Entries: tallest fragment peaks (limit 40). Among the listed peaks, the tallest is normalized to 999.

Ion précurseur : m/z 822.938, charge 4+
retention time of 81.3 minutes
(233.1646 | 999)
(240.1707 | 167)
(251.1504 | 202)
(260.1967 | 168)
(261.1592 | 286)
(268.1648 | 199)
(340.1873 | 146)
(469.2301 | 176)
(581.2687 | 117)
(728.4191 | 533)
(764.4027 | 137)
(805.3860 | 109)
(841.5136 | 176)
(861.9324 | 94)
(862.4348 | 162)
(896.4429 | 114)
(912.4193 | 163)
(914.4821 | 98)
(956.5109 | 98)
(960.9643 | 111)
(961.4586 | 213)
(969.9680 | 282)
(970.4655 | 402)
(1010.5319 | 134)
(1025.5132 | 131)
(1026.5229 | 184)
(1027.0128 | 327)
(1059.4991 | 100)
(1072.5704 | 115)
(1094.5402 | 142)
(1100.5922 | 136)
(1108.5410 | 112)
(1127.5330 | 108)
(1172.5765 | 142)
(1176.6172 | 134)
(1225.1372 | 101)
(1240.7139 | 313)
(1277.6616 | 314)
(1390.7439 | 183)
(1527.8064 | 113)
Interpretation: FILSN[Deamidated]GHASMLLYSLLHLTGYDLPLEELK (prob. 75%)
Ion assignments:
* 260.20 = y2
* 728.42 = y6
* 1176.62 = y10
* 1277.66 = y11
* 1390.74 = y12
* 1527.81 = y13
* 764.40 = y13++
* 261.16 = b2
* 1059.50 = b10
* 1172.58 = b11
* 233.16 = a2
* 251.15 = internal LH
* 340.19 = internal PLE
* 469.23 = internal PLEE

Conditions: Organism(s): Escherichia coli. Protease used: trypsin. The spectra come from Q Exactive, and fragmentation was by HCD.